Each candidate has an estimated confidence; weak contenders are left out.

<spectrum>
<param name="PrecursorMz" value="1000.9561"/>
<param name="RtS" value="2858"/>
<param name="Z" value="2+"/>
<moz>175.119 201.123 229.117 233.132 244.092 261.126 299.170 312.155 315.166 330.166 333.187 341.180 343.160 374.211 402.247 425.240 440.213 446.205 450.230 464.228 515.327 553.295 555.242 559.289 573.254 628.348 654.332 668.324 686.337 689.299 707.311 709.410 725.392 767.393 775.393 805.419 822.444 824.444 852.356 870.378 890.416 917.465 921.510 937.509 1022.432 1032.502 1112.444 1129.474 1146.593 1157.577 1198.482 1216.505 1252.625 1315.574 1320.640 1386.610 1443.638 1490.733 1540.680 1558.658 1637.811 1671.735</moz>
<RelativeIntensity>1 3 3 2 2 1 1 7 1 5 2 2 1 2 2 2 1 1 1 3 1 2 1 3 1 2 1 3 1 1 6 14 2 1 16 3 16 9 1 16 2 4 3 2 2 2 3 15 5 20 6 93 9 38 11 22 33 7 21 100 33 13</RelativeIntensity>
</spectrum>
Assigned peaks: 175.119 y1 +R | 333.187 y3 +AS | 464.228 y4 +M | 707.311 y6 +NE | 870.378 y7 +Y | 1129.474 y9 +QM | 1216.505 y10 +S | 1315.574 y11 +V | 1386.610 y12 +A | 1443.638 y13 +G | 1558.658 y14 +N(deam) | 1671.735 y15 +L | 229.117 b2 +DL | 330.166 b3 +T | 686.337 b7 | 689.299 y6-H2O | 852.356 y7-H2O | 1112.444 y9-NH3 | 312.155 b3-H2O | 425.240 b4-H2O | 668.324 b7-H2O | 767.393 b8-H2O | 201.123 a2 | 244.092 int(NE) | 315.166 int(VSQ) | 343.160 int(N(deam)GAV) | 446.205 int(VSQM)
ID: DLTLN(deam)GAVSQMYNEMASR
Conf.: 99%
Lower-ranked matches: nothing close
PTMs: deamidation on N5
Molecular formula: C82H133N23O31S2
Error: -0.1 ppm
Matched intensity: 65%
Bonds covered: 13 of 17
Neutral mass: 1999.898 Da
Residues whose order the peaks leave open: D1-L2, Q10-M11, N13-E14, A16-S17

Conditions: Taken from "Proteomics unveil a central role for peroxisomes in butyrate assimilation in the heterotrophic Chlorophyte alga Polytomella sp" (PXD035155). Sample species: Polytomella sp. SAG 198.80. Sample details: strain: SAG 198.80; material: cells; medium: HBP medium with butyrate (1 gC/L); time: exponential growth phase. Peptides were produced with trypsin as the protease. Mass spectrometer: Q Exactive HF.